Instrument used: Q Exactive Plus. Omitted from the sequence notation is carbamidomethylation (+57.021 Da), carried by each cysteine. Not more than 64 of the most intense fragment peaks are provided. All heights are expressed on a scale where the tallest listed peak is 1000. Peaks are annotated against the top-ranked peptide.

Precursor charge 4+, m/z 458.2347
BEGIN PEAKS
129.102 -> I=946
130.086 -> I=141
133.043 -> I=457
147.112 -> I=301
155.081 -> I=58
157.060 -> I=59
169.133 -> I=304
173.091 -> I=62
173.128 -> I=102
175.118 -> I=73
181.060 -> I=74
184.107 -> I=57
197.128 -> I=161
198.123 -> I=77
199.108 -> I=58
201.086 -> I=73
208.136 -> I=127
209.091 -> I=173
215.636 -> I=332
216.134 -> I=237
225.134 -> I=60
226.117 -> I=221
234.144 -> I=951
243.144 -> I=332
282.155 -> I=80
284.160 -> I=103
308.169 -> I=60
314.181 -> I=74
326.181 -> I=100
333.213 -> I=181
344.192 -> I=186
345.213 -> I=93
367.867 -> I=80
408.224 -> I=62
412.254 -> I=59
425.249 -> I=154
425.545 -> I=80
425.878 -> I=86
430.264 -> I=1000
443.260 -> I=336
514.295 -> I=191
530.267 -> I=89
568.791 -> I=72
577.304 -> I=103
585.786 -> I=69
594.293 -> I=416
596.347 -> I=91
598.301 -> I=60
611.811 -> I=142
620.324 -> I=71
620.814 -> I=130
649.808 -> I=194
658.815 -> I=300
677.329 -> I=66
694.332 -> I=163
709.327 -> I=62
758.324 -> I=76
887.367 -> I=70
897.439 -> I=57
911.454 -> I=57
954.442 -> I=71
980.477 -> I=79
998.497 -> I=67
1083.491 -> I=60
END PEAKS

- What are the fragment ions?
  - y4, 430.264
- y2, 234.144
- y1-18, 129.102
- imm. C(cam), 133.043
- y10^2, 594.293
- b4, 443.260
- y4^2, 215.636
- b2, 243.144
- int(PV-28), 169.133
- y1, 147.112
- y11^2, 658.815
- y2-18, 216.134
- b2-17, 226.117
- y11-18^2, 649.808
- b5, 514.295
- b3, 344.192
- y3, 333.213
- y12^2, 694.332
- int(PV), 197.128
- b4-18, 425.249
- b11-18^2, 611.811
- y1-17, 130.086
- b11^2, 620.814
- int(PVS), 284.160
- b10^2, 577.304
- b3-18, 326.181
- y9^2, 530.267
- int(AE), 201.086
- b10-17^2, 568.791
- y10-17^2, 585.786
- y6, 677.329
- int(AE-28), 173.091
- b2-18, 225.134
- y4-18, 412.254

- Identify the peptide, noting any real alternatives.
  NKTVAEQRPESCPVSK (99%)

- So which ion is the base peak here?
  m/z 430.264 is y4: the last 4 residues (PVSK), charge 1+.